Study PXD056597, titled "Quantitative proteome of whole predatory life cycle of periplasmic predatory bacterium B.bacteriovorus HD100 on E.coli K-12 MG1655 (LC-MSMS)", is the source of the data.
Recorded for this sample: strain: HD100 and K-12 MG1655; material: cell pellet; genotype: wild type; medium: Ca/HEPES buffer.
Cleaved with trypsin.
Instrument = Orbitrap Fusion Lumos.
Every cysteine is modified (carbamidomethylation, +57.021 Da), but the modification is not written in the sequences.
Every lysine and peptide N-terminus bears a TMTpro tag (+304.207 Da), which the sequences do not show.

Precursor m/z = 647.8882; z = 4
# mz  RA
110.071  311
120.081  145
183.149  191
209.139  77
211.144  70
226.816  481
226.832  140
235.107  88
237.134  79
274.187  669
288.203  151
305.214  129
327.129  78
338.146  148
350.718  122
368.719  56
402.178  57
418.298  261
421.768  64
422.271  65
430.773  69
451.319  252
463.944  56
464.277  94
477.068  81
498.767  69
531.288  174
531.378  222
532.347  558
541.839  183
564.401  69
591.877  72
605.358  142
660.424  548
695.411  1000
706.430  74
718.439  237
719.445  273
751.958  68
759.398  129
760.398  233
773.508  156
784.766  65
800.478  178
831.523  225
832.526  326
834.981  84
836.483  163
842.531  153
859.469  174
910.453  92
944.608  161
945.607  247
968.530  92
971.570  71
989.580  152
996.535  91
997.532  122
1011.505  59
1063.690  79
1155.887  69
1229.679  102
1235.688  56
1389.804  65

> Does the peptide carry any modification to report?
No reportable modification.

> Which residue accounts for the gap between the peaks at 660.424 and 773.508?
Taking the difference yields 113.084, in agreement with leucine or isoleucine (L/I), residue mass 113.084.

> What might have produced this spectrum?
{"IIELSEPIPNDPIVFRK": "99%"}

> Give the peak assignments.
695.41 y(9) 2+
532.35 y(6) 2+
660.42 b(3)
418.30 b(1)
451.32 y(1)
531.38 b(2)
800.48 y(11) 2+
773.51 b(4)
842.53 b(5)-H2O
989.58 b(6)
120.08 Imm-F
305.21 tag ion
464.28 y(9) 3+ M+1
1063.69 y(6)
327.13 internal-PND
971.57 b(6)-H2O
751.96 y(10) 2+
1389.80 y(9)
463.94 y(9) 3+
Probable second peptide in the scan: QATLLLHVIDAADVR/3 at m/z 647.05, with y(2) 274.19, y(5) 531.29, b(3) 605.36, b(4) 718.44, y(7) 759.40, b(5) 831.52, b(6) 944.61